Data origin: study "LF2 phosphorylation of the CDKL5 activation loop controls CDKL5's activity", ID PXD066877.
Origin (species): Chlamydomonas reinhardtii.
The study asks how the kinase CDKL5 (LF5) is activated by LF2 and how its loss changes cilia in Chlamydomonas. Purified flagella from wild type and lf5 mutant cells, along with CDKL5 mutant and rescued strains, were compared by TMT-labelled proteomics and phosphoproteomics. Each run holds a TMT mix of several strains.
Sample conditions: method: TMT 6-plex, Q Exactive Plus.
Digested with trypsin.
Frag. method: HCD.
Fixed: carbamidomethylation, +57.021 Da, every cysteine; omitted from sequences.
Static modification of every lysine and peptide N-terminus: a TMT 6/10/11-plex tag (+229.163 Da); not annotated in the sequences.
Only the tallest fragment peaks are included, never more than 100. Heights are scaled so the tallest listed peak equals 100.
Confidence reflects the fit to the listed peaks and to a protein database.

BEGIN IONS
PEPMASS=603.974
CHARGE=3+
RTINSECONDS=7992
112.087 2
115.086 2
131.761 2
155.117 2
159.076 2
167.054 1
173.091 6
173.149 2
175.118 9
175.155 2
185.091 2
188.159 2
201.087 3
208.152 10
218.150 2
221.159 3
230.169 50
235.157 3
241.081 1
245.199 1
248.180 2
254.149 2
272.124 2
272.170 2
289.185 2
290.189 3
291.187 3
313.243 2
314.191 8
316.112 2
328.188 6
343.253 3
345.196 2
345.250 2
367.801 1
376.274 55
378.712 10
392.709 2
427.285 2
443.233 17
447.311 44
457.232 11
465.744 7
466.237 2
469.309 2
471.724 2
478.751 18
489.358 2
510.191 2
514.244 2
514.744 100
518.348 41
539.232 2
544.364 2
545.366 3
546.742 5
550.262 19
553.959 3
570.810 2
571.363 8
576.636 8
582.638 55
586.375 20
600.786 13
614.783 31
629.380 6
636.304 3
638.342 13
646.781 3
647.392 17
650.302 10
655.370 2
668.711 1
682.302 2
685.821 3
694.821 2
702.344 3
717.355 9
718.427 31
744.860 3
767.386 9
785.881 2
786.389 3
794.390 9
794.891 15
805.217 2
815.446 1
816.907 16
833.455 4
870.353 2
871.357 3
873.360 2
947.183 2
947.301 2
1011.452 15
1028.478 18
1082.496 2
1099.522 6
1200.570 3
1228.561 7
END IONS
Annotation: 582.638 -> precursor-CH4SO+++, 376.274 -> y1, 230.169 -> whole tag, 447.311 -> y2, 518.348 -> y3, 718.427 -> y5, 1028.478 -> b7-CH4SO, 647.392 -> y4, 717.355 -> y11++, 1228.561 -> b9-CH4SO, 629.380 -> y4-H2O, 1099.522 -> b8-CH4SO, 546.742 -> b7++, 833.455 -> y6, 702.344 -> b4-NH3, 646.781 -> b9++, 112.087 -> immonium R-NH3, 682.302 -> b10++, 469.309 -> b2-CH4SO, 316.112 -> int(GEE), 655.370 -> b4-CH4SO, 272.124 -> int(AEA), 815.446 -> y6-H2O
Proposed sequence: M(ox)RGEEEDAEAAK (very strong, 99%)
Modifications: oxidation on M1 | Elemental formula: C68[13C]8H126N18[15N]2O28S | Theoretical neutral mass: 1808.8980 Da | Bond coverage: 7 of 11 | Order taken from the database: R2-E6